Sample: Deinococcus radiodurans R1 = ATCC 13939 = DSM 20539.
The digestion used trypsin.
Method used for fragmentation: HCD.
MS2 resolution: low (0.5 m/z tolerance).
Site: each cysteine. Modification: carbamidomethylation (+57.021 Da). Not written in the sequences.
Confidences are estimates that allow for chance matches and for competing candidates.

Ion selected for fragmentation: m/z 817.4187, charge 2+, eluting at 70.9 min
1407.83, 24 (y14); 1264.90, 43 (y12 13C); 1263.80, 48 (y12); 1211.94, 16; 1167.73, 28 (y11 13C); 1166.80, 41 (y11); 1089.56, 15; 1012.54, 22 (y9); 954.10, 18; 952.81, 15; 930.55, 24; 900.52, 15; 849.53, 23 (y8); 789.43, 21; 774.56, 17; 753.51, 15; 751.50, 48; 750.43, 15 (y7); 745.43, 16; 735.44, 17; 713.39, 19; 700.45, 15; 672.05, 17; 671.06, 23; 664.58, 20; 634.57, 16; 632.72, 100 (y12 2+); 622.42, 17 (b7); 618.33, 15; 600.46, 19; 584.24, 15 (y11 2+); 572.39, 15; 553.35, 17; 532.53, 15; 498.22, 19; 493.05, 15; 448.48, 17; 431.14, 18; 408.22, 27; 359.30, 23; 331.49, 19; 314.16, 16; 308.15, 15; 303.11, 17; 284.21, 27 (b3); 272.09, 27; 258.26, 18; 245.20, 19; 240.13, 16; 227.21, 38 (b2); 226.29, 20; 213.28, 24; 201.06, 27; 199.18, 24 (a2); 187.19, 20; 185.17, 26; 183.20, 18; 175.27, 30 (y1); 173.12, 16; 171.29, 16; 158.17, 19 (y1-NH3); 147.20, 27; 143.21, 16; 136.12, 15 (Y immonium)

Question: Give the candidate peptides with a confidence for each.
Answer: LIGSPPGYVGFEQGGR
Certainty: 0.99

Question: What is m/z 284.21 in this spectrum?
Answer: For m/z 284.21, the assignment is b3: the first 3 residues (LIG), charge 1+.